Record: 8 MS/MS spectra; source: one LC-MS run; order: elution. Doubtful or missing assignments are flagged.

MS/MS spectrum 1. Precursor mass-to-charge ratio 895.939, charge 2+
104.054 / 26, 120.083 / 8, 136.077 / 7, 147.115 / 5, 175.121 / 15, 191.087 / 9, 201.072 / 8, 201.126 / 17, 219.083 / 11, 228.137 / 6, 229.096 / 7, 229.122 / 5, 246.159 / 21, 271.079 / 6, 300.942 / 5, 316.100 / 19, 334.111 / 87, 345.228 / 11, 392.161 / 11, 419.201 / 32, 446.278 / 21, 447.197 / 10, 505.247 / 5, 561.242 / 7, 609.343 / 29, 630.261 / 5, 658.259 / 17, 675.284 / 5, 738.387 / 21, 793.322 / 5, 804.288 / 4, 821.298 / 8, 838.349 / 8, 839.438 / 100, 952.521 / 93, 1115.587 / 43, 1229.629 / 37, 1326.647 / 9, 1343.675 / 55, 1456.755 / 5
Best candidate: MSDINNYITEYTVAR with an M+1 precursor (high, 99%)
Fragment ions:
104.054 / 26 [Imm-M], 120.083 / 8 [?], 136.077 / 7 [Imm-Y], 147.115 / 5 [?], 175.121 / 15 [y1], 191.087 / 9 [a2], 201.072 / 8 [b2-H2O], 201.126 / 17 [internal TV], 219.083 / 11 [b2], 228.137 / 6 [internal IN], 229.096 / 7 [internal NN], 229.122 / 5 [internal DI], 246.159 / 21 [y2], 271.079 / 6 [?], 300.942 / 5 [?], 316.100 / 19 [b3-H2O], 334.111 / 87 [b3], 345.228 / 11 [y3], 392.161 / 11 [internal NNY], 419.201 / 32 [a4], 446.278 / 21 [y4], 447.197 / 10 [b4], 505.247 / 5 [internal INNY], 561.242 / 7 [b5], 609.343 / 29 [y5], 630.261 / 5 [?], 658.259 / 17 [b6-NH3], 675.284 / 5 [b6], 738.387 / 21 [y6], 793.322 / 5 [?], 804.288 / 4 [?], 821.298 / 8 [?], 838.349 / 8 [b7], 839.438 / 100 [y7], 952.521 / 93 [y8], 1115.587 / 43 [y9], 1229.629 / 37 [y10], 1326.647 / 9 [y11-NH3], 1343.675 / 55 [y11], 1456.755 / 5 [y12]

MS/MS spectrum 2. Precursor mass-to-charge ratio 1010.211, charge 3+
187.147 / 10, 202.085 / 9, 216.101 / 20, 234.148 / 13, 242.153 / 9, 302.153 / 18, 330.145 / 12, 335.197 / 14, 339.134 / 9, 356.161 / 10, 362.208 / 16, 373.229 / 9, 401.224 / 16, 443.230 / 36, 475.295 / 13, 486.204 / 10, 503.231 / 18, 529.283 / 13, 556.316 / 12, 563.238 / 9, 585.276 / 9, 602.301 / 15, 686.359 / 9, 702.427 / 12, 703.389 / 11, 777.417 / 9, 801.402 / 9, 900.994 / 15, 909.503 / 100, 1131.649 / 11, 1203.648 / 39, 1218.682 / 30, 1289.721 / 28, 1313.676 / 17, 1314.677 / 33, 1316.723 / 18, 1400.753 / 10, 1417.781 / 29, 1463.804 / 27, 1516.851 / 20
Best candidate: no confident match

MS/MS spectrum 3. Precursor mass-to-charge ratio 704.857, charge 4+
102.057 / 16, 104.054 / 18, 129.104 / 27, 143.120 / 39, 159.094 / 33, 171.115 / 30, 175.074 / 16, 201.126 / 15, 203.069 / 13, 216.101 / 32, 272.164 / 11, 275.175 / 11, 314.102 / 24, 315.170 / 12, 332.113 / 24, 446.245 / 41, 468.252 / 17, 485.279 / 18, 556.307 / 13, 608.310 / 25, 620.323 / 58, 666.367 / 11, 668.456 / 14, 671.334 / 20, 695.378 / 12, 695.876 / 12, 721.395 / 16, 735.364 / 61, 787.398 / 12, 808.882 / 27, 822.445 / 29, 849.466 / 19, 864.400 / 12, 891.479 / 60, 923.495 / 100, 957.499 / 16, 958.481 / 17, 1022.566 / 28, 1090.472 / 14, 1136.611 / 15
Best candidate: DSEIDKVLGLEM(+15.99)GADDYVTKPFSNR with an M+1 precursor (fairly high, 90%)
Fragment ions:
102.057 / 16 [Imm-E], 104.054 / 18 [Imm-M], 129.104 / 27 [?], 143.120 / 39 [?], 159.094 / 33 [?], 171.115 / 30 [?], 175.074 / 16 [a2], 201.126 / 15 [?], 203.069 / 13 [b2], 216.101 / 32 [?], 272.164 / 11 [?], 275.175 / 11 [?], 314.102 / 24 [b3-H2O], 315.170 / 12 [?], 332.113 / 24 [b3], 446.245 / 41 [?], 468.252 / 17 [?], 485.279 / 18 [?], 556.307 / 13 [y9^2+], 608.310 / 25 [?], 620.323 / 58 [y5], 666.367 / 11 [?], 668.456 / 14 [?], 671.334 / 20 [y11^2+], 695.378 / 12 [?], 695.876 / 12 [?], 721.395 / 16 [?], 735.364 / 61 [y13^2+], 787.398 / 12 [b7], 808.882 / 27 [y14^2+], 822.445 / 29 [?], 849.466 / 19 [y7], 864.400 / 12 [y15-H2O^2+], 891.479 / 60 [?], 923.495 / 100 [?], 957.499 / 16 [b9], 958.481 / 17 [?], 1022.566 / 28 [?], 1090.472 / 14 [?], 1136.611 / 15 [?]

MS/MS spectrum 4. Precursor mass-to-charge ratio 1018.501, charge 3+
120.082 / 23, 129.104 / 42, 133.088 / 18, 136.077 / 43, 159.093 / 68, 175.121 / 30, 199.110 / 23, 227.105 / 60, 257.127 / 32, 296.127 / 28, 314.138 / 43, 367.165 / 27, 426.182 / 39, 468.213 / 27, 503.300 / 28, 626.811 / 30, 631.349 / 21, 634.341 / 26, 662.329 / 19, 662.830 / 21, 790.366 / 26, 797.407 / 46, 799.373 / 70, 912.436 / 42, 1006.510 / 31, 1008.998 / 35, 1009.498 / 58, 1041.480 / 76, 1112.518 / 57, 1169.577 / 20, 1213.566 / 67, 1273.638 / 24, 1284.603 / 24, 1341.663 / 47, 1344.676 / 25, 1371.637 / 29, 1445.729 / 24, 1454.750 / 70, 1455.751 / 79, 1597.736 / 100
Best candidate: KVFSAWESAYTALPESATAEDYMNTIR with an M+2 precursor (high, 99%)
Fragment ions:
120.082 / 23 [Imm-F], 129.104 / 42 [?], 133.088 / 18 [?], 136.077 / 43 [Imm-Y], 159.093 / 68 [Imm-W], 175.121 / 30 [y1], 199.110 / 23 [internal PE-CO], 227.105 / 60 [internal PE], 257.127 / 32 [?], 296.127 / 28 [internal PES-H2O], 314.138 / 43 [internal PES], 367.165 / 27 [?], 426.182 / 39 [?], 468.213 / 27 [?], 503.300 / 28 [y4], 626.811 / 30 [b11-H2O^2+], 631.349 / 21 [?], 634.341 / 26 [y5], 662.329 / 19 [b12-H2O^2+], 662.830 / 21 [b12-H2O^2+ 13C], 790.366 / 26 [y14-H2O^2+], 797.407 / 46 [y6], 799.373 / 70 [y14^2+], 912.436 / 42 [y7], 1006.510 / 31 [b9], 1008.998 / 35 [?], 1009.498 / 58 [?], 1041.480 / 76 [y8], 1112.518 / 57 [y9], 1169.577 / 20 [b10], 1213.566 / 67 [y10], 1273.638 / 24 [?], 1284.603 / 24 [y11], 1341.663 / 47 [b12], 1344.676 / 25 [?], 1371.637 / 29 [y12], 1445.729 / 24 [?], 1454.750 / 70 [b13], 1455.751 / 79 [b13 13C], 1597.736 / 100 [y14]

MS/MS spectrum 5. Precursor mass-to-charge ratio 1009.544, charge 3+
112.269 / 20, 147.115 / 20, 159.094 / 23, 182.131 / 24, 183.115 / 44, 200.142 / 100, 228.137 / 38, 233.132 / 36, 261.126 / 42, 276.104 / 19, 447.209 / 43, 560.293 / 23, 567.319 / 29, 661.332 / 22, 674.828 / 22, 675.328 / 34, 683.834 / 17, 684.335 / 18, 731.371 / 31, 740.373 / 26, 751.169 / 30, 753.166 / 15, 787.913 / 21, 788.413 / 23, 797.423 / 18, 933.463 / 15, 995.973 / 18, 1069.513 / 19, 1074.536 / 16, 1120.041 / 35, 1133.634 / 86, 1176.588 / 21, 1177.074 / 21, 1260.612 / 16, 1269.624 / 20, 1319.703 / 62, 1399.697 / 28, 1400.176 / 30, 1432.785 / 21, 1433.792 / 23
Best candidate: QM(+15.99)VEAGLANHIDALLIGEPSGIQLDYIK with an M+2 precursor (fairly high, 90%)
Fragment ions:
112.269 / 20 [?], 147.115 / 20 [y1], 159.094 / 23 [?], 182.131 / 24 [?], 183.115 / 44 [?], 200.142 / 100 [?], 228.137 / 38 [?], 233.132 / 36 [?], 261.126 / 42 [?], 276.104 / 19 [b2], 447.209 / 43 [?], 560.293 / 23 [?], 567.319 / 29 [y10^2+], 661.332 / 22 [?], 674.828 / 22 [b13-H2O^2+], 675.328 / 34 [b13-NH3^2+], 683.834 / 17 [b13^2+], 684.335 / 18 [b13^2+ 13C], 731.371 / 31 [b14-H2O^2+], 740.373 / 26 [b14^2+], 751.169 / 30 [?], 753.166 / 15 [?], 787.913 / 21 [b15-H2O^2+], 788.413 / 23 [b15-NH3^2+], 797.423 / 18 [?], 933.463 / 15 [?], 995.973 / 18 [?], 1069.513 / 19 [?], 1074.536 / 16 [?], 1120.041 / 35 [?], 1133.634 / 86 [y10], 1176.588 / 21 [?], 1177.074 / 21 [?], 1260.612 / 16 [?], 1269.624 / 20 [?], 1319.703 / 62 [y12], 1399.697 / 28 [?], 1400.176 / 30 [?], 1432.785 / 21 [y13], 1433.792 / 23 [y13 13C]

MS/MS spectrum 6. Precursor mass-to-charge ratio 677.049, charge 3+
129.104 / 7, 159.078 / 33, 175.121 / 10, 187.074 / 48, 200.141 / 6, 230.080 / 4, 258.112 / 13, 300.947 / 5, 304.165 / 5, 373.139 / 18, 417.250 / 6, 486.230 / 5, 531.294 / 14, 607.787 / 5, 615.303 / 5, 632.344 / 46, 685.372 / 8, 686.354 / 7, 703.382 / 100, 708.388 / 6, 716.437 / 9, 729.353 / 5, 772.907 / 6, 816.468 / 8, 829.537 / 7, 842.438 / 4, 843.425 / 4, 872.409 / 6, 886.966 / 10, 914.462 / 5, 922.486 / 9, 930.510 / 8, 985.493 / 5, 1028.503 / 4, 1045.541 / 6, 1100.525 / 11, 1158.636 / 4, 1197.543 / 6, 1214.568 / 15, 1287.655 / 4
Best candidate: GIKDEPDMLSILAQVTAVK with an M+1 precursor (low, 50%) / anything else (low, 50%)
Fragment ions:
129.104 / 7 [y1-H2O], 159.078 / 33 [?], 175.121 / 10 [?], 187.074 / 48 [?], 200.141 / 6 [?], 230.080 / 4 [?], 258.112 / 13 [?], 300.947 / 5 [?], 304.165 / 5 [?], 373.139 / 18 [?], 417.250 / 6 [?], 486.230 / 5 [?], 531.294 / 14 [?], 607.787 / 5 [?], 615.303 / 5 [?], 632.344 / 46 [?], 685.372 / 8 [?], 686.354 / 7 [?], 703.382 / 100 [?], 708.388 / 6 [?], 716.437 / 9 [y7], 729.353 / 5 [?], 772.907 / 6 [?], 816.468 / 8 [?], 829.537 / 7 [?], 842.438 / 4 [?], 843.425 / 4 [?], 872.409 / 6 [?], 886.966 / 10 [?], 914.462 / 5 [?], 922.486 / 9 [?], 930.510 / 8 [?], 985.493 / 5 [?], 1028.503 / 4 [?], 1045.541 / 6 [?], 1100.525 / 11 [?], 1158.636 / 4 [?], 1197.543 / 6 [?], 1214.568 / 15 [?], 1287.655 / 4 [?]

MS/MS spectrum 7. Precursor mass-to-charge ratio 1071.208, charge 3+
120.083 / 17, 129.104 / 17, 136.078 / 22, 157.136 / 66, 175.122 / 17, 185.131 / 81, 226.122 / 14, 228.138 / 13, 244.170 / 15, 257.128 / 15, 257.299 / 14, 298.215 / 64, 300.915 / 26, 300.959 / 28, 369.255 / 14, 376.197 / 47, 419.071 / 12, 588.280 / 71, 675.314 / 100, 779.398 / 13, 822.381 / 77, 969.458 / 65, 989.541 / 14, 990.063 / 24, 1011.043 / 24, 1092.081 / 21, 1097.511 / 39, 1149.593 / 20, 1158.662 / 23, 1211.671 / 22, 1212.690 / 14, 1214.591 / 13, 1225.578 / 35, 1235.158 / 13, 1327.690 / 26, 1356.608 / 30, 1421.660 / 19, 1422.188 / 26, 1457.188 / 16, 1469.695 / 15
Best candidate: AILAGFDGVELHGANLYLMQQFFSPDSNR with an M+1 precursor (fairly high, 85%) / AILAGFDGVELHGAN(+0.98)LYLMQQFFSPDSNR (very low, 5%)
The 1 Da shift has two readings: isotope or deamidation.
Fragment ions (best match):
120.083 / 17 [Imm-F], 129.104 / 17 [?], 136.078 / 22 [Imm-Y], 157.136 / 66 [a2], 175.122 / 17 [y1], 185.131 / 81 [b2], 226.122 / 14 [?], 228.138 / 13 [internal NL], 244.170 / 15 [?], 257.128 / 15 [internal QQ], 257.299 / 14 [?], 298.215 / 64 [b3], 300.915 / 26 [?], 300.959 / 28 [?], 369.255 / 14 [b4], 376.197 / 47 [y3], 419.071 / 12 [?], 588.280 / 71 [y5], 675.314 / 100 [y6], 779.398 / 13 [?], 822.381 / 77 [y7], 969.458 / 65 [y8], 989.541 / 14 [?], 990.063 / 24 [?], 1011.043 / 24 [?], 1092.081 / 21 [?], 1097.511 / 39 [y9], 1149.593 / 20 [?], 1158.662 / 23 [?], 1211.671 / 22 [?], 1212.690 / 14 [?], 1214.591 / 13 [?], 1225.578 / 35 [y10], 1235.158 / 13 [?], 1327.690 / 26 [?], 1356.608 / 30 [y11], 1421.660 / 19 [y25^2+], 1422.188 / 26 [?], 1457.188 / 16 [y26^2+], 1469.695 / 15 [y12]

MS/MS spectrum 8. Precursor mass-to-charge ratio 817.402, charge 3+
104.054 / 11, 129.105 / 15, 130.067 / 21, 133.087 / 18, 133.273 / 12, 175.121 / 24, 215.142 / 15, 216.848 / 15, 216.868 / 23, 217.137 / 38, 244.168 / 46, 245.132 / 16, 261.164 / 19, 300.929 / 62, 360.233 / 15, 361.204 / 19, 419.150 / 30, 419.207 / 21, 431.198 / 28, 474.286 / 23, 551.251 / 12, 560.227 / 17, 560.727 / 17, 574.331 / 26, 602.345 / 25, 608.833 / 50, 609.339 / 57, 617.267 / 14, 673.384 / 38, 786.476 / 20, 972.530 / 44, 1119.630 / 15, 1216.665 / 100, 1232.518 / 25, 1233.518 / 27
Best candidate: MASNHYNWDLPFGELAQLWR with an M+2 precursor (fairly high, 85%) / anything else (very low, 15%)
Fragment ions:
104.054 / 11 [Imm-M], 129.105 / 15 [?], 130.067 / 21 [?], 133.087 / 18 [?], 133.273 / 12 [?], 175.121 / 24 [y1], 215.142 / 15 [?], 216.848 / 15 [?], 216.868 / 23 [?], 217.137 / 38 [internal PF-CO], 244.168 / 46 [?], 245.132 / 16 [internal PF], 261.164 / 19 [?], 300.929 / 62 [?], 360.233 / 15 [?], 361.204 / 19 [y2], 419.150 / 30 [?], 419.207 / 21 [?], 431.198 / 28 [internal PFGE], 474.286 / 23 [y3], 551.251 / 12 [?], 560.227 / 17 [b9^2+], 560.727 / 17 [b9^2+ 13C], 574.331 / 26 [?], 602.345 / 25 [y4], 608.833 / 50 [y10^2+], 609.339 / 57 [y10^2+ 13C], 617.267 / 14 [?], 673.384 / 38 [y5], 786.476 / 20 [y6], 972.530 / 44 [y8], 1119.630 / 15 [?], 1216.665 / 100 [y10], 1232.518 / 25 [b10], 1233.518 / 27 [b10 13C]

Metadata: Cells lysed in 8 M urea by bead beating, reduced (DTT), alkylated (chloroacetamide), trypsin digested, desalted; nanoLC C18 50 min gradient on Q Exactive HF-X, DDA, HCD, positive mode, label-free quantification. Sample conditions: material: bacterial cells; medium: meat simulation medium; time: exponential growth phase. Digestion: trypsin. Spectra were acquired by HCD fragmentation; the instrument was Q Exactive HF-X.